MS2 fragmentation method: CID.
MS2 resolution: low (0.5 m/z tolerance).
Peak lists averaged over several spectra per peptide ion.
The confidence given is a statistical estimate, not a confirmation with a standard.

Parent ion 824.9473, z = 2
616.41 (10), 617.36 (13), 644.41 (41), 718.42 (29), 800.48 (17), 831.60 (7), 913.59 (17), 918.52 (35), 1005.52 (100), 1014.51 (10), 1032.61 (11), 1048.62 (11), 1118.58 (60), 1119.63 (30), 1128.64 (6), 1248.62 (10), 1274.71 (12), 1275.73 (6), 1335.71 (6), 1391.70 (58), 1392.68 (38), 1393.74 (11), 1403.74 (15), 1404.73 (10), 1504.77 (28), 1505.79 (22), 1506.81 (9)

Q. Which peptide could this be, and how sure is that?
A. [+144.1021]-IGSEISSLTLEEAR
Conf.: very strong
Alternative assignments: none

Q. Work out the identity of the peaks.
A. 616.41 is a5; 617.36 is y5; 644.41 is b5; 718.42 is y6; 800.48 is b7-H2O; 831.60 is y7; 913.59 is b8-H2O; 918.52 is y8; 1005.52 is y9; 1014.51 is b9-H2O; 1032.61 is b9; 1118.58 is y10; 1119.63 is y10 13C; 1128.64 is b10-NH3; 1274.71 is b11; 1275.73 is b11 13C; 1391.70 is y13; 1392.68 is y13 13C; 1403.74 is b12; 1404.73 is b12 13C

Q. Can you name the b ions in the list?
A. b5, b9, b11 and b12.

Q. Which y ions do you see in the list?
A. y5, y6, y7, y8, y9, y10 and y13.

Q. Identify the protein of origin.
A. Large ribosomal subunit protein bL12cz (RPL12A, P36210), residues 69 to 82; number of other genes with the same peptide: 1.

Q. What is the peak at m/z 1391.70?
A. The ion y13 accounts for m/z 1391.70: the last 13 residues (GSEISSLTLEEAR), charge 1+.